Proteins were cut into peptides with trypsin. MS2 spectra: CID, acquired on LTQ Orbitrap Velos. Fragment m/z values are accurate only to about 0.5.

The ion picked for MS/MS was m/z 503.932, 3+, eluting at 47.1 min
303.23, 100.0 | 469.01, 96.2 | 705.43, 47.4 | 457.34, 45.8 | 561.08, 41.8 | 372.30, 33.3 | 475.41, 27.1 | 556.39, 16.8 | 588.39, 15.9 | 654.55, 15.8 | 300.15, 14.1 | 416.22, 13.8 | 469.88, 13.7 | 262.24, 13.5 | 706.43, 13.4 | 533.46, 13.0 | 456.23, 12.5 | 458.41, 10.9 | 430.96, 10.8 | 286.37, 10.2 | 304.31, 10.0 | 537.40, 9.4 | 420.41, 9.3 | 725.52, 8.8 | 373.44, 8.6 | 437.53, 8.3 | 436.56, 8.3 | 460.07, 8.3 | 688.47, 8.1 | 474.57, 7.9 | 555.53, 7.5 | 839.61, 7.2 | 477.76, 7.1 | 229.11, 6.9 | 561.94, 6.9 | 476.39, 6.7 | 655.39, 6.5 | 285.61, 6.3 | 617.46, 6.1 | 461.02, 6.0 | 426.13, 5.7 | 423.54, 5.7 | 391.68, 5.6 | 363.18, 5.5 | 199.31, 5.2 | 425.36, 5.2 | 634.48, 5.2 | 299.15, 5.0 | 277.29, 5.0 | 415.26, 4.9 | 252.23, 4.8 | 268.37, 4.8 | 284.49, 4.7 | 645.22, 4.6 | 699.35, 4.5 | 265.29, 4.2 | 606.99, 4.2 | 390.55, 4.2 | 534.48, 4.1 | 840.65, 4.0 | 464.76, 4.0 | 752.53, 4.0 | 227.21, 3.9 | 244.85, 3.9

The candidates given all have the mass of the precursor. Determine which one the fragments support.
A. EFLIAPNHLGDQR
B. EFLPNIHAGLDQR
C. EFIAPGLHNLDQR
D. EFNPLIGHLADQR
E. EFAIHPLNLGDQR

Option: A; peptide: EFLIAPNHLGDQR.

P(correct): 99%
Fragment annotation: 277.29: b2+, 303.23: y2+, 372.30: b3-H2O+, 373.44: b3-H2O+ isotope, 420.41: y7++, 457.34: y4-H2O+, 458.41: y4-H2O+ isotope, 460.07: y8-H2O++, 469.01: y8++, 475.41: y4+, 476.39: y4+ isotope, 556.39: b5-H2O+, 561.08: y10++, 588.39: y5+, 617.46: y11++, 725.52: y6+, 839.61: y7+, 840.65: y7+ isotope